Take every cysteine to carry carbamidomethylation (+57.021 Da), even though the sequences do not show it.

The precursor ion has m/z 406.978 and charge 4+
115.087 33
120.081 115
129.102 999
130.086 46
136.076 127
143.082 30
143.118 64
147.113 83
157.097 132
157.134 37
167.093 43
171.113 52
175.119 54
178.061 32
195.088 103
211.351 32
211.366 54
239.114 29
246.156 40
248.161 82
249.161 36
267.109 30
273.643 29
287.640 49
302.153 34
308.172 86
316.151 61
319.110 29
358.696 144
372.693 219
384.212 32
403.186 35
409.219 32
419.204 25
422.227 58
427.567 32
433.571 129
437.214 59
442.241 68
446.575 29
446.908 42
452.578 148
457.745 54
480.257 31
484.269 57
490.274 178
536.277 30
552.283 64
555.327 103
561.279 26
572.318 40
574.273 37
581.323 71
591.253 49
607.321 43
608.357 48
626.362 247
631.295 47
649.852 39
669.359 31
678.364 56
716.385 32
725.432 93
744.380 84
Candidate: GVLGHELGHVALGHTK [99%]
Modifications: none; Elemental formula: C72H117N23O20; Calculated mass: 1623.8845 Da; Bond coverage: 10 of 15; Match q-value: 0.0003; Neutral mass: 1623.883 Da; Order not fixed by the main ion series: G1-V2, E6-H9, G13-H14
Ions assigned:
129.102  a2
130.086  y1-NH3
143.118  internal-LG-CO
147.113  y1
157.097  b2
167.093  internal-GH-CO
171.113  internal-LG
195.088  internal-GH
239.114  internal-HT
248.161  y2
267.109  internal-HE
308.172  internal-LGH
409.219  internal-LGHT
433.571  y12+++
437.214  internal-LGHE
442.241  y4
452.578  y13+++
490.274  y14+++
555.327  y5
572.318  y11-H2O++
581.323  y11++
608.357  y6-H2O
626.362  y6
649.852  y12++
669.359  y13-H2O++
678.364  y13++
725.432  y7

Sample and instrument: Material from Cupriavidus necator H16 was analysed. Sample conditions: strain: H16 (DSM 428); genome: GCA_000009285.2; material: whole cells; setting: chemostat steady state; medium: minimal medium, ammonium limitation (fructose carbon source); dilution rate: 0.20 per hour. Peptides were produced with trypsin as the protease. Acquisition details: instrument Q Exactive HF, fragmentation HCD.